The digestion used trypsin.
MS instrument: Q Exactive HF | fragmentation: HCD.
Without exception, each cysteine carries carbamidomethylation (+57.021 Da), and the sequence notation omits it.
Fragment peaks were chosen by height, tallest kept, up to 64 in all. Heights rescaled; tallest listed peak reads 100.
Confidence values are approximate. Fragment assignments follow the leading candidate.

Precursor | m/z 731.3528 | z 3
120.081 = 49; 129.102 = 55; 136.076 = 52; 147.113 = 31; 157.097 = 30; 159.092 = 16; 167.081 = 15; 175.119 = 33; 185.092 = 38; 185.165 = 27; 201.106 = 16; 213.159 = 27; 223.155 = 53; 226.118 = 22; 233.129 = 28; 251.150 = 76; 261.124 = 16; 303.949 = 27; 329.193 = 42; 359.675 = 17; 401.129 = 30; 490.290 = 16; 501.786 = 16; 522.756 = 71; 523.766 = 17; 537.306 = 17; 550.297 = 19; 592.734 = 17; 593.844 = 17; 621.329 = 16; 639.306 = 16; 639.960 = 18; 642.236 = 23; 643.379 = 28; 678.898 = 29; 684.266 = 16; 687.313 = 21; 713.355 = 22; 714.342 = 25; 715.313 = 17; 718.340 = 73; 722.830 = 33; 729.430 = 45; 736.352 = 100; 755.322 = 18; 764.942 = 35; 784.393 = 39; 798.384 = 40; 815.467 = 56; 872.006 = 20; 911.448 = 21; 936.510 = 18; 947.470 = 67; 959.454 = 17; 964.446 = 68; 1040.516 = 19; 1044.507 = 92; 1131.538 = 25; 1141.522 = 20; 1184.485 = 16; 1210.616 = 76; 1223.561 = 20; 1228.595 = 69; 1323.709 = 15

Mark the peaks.
y1 at 147.113, y4 at 490.290, y5 at 621.329, y6 at 784.393, y8 at 1044.507, y8++ at 522.756, y9 at 1131.538, y10 at 1228.595, b6 at 736.352, b8 at 964.446, y1-H2O at 129.102, b3-H2O++ at 185.092, b6-H2O at 718.340, b6-H2O++ at 359.675, imm. F at 120.081, imm. Y at 136.076

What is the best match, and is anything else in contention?
1) KEETFTPMPSPYYMELTK 0.99

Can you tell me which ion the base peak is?
m/z 736.352 = b6; the first 6 residues (KEETFT), charge 1+.

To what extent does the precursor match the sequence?
The calculated value is m/z 731.3479, and the resulting error is +6.8 ppm.

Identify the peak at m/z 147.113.
The identity of the m/z 147.113 peak is y1: the last residue (K), charge 1+.

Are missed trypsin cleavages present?
After K1; 1 in total.